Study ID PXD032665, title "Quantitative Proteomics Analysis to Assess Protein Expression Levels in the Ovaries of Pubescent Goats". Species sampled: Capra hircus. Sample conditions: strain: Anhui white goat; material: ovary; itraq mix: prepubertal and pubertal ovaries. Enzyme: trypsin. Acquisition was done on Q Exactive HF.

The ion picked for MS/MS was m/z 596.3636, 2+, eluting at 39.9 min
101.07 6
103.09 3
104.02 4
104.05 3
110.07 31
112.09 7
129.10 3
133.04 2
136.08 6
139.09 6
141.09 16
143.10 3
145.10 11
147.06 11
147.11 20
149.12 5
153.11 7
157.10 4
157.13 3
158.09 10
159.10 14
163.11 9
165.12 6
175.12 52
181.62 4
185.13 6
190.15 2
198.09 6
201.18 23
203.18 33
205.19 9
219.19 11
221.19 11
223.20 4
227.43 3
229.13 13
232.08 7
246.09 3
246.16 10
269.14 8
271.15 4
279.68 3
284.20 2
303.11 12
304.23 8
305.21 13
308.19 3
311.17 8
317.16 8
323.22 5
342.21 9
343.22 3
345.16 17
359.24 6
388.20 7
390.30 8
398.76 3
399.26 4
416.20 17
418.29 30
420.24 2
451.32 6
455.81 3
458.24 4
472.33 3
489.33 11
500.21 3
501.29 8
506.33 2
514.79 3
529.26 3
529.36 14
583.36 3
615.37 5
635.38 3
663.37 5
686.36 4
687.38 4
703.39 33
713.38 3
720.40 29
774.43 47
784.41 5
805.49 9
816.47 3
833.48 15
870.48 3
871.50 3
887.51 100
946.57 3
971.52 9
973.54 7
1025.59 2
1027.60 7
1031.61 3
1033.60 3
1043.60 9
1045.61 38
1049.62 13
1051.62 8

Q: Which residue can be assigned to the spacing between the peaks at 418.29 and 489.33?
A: The observed gap, 71.04, agrees with the residue mass of alanine (A), 71.04.

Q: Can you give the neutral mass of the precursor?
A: Subtract 1.00728 from the m/z and multiply the result by 2: 1190.713 Da.

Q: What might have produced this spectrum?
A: (itraq8)-LAC(pam)GIIAR
Match confidence: strong
Other candidates: none close

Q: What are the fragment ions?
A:
- immonium R-NH3, 112.09
- y1-NH3, 158.09
- y1, 175.12
- y2-NH3, 229.13
- y2, 246.16
- int. GII, 284.20
- int. AC(pam)G, 303.11
- y3-NH3, 342.21
- int. C(pam)GI, 345.16
- y3, 359.24
- a1, 390.30
- int. AC(pam)GI, 416.20
- b1, 418.29
- int. C(pam)GII, 458.24
- y4, 472.33
- b2, 489.33
- a3, 635.38
- b3, 663.37
- y6-NH3, 686.36
- y6, 703.39
- b4, 720.40
- y7, 774.43
- a5, 805.49
- b5, 833.48
- b6, 946.57

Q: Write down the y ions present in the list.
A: y1, y2, y3, y4, y6 and y7.

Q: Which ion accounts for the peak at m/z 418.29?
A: The peak at m/z 418.29 belongs to b1, i.e. the first residue (L), charge 1+.

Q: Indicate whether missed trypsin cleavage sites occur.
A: It has none.